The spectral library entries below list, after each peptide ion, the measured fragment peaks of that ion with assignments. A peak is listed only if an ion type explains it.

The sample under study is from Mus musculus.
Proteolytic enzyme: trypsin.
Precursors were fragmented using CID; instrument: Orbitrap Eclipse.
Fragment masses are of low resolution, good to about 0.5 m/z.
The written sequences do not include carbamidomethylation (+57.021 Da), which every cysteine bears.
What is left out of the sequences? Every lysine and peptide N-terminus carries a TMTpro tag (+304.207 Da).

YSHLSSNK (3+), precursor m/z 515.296
* 346.72 99 b3^2+
* 403.23 68 b4^2+
* 426.77 19 y5^2+
* 446.86 63 b5^2+
* 451.36 22 y1
* 452.34 7 y1 13C
* 468.29 5 b1
* 481.28 17 b6-H2O^2+
* 490.28 14 b6^2+
* 509.44 100 precursor-H2O^3+
* 547.57 31 b7^2+
* 555.30 10 b2
* 565.36 21 y2
* 566.42 5 y2 13C
* 692.41 63 b3
* 693.54 15 b3 13C
* 739.43 74 y4
* 740.47 20 y4 13C
* 852.42 10 y5
How sure: 99%